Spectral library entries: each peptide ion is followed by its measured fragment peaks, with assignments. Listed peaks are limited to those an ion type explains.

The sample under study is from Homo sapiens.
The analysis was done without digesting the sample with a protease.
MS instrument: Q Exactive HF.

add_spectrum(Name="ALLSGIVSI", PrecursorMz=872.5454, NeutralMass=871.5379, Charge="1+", msms={555.35: (999, "b6+"), 654.42: (851, "b7+"), 442.27: (464, "b5+"), 741.45: (417, "b8+"), 527.36: (328, "a6+"), 636.41: (244, "b7-H2O+"), 626.42: (218, "a7+"), 723.44: (215, "b8-H2O+"), 537.34: (214, "b6-H2O+"), 575.34: (144, "y6+"), 357.21: (139, "int SGIV"), 424.26: (134, "b5-H2O+"), 688.42: (75, "y7+"), 371.23: (61, "int LLSG"), 470.30: (60, "y5-H2O+"), 854.53: (59, "parent-H2O+"), 488.31: (58, "y5+"), 270.18: (41, "int GIV"), 713.46: (41, "a8+"), 258.14: (41, "int LSG"), 318.20: (40, "y3+"), 385.24: (36, "b4+"), 431.29: (34, "y4+"), 298.21: (33, "b3+")})
Reliability: 99%

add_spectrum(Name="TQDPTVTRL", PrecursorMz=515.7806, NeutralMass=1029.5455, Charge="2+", msms={686.42: (999, "y6+"), 74.06: (334, "a1+"), 801.45: (326, "y7+"), 230.11: (296, "b2+"), 86.10: (162, "imm(L/I)"), 345.14: (139, "b3+"), 72.08: (109, "imm(V)"), 84.04: (91, "imm(Q-NH3)"), 201.12: (73, "int TV"), 328.11: (51, "b3-NH3+"), 589.37: (51, "y5+"), 244.09: (47, "int QD"), 212.10: (40, "b2-H2O+"), 327.13: (29, "b3-H2O+"), 668.41: (27, "y6-H2O+"), 389.25: (24, "y3+"), 132.10: (19, "y1+")})
Reliability: 99%